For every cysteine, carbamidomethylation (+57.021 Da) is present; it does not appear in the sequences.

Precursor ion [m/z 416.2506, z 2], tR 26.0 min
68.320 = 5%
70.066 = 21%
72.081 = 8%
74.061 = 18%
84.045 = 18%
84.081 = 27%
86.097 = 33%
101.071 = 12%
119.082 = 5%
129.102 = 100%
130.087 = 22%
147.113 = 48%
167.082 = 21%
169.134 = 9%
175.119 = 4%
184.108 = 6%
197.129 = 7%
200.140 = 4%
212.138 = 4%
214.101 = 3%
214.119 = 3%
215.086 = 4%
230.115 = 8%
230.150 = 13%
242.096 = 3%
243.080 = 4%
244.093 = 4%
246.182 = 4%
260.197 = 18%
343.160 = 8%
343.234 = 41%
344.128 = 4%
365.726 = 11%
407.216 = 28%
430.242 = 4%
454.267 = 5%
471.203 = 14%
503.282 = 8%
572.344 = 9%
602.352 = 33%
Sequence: TKVNEIK
Chance of being right: 98%
Competing matches: none close
Modified residues: none | Chemical formula: C36H66N10O12 | Calculated monoisotopic mass: 830.4862 Da | Share of listed intensity explained: 61% | Backbone bonds with an ion: 5 of 6 | Measured neutral mass: 830.487 Da
Matched peaks:
68.320 = 5% "none"
70.066 = 21% "none"
72.081 = 8% "imm. V"
74.061 = 18% "a1"
84.045 = 18% "imm. E-H2O"
84.081 = 27% "imm. K-NH3"
86.097 = 33% "imm. L/I"
101.071 = 12% "none"
119.082 = 5% "none"
129.102 = 100% "y1-H2O"
130.087 = 22% "y1-NH3"
147.113 = 48% "y1"
167.082 = 21% "none"
169.134 = 9% "none"
175.119 = 4% "none"
184.108 = 6% "none"
197.129 = 7% "none"
200.140 = 4% "none"
212.138 = 4% "b2-H2O"
214.101 = 3% "none"
214.119 = 3% "none"
215.086 = 4% "none"
230.115 = 8% "none"
230.150 = 13% "b2"
242.096 = 3% "none"
243.080 = 4% "none"
244.093 = 4% "none"
246.182 = 4% "none"
260.197 = 18% "y2"
343.160 = 8% "VNE internal"
343.234 = 41% "none"
344.128 = 4% "none"
365.726 = 11% "y6 2+"
407.216 = 28% "none"
430.242 = 4% "none"
454.267 = 5% "none"
471.203 = 14% "none"
503.282 = 8% "y4"
572.344 = 9% "none"
602.352 = 33% "y5"

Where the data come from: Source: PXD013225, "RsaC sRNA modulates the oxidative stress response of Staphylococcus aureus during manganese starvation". The biological source of the sample is Staphylococcus aureus. Enzymatic digestion was performed using trypsin.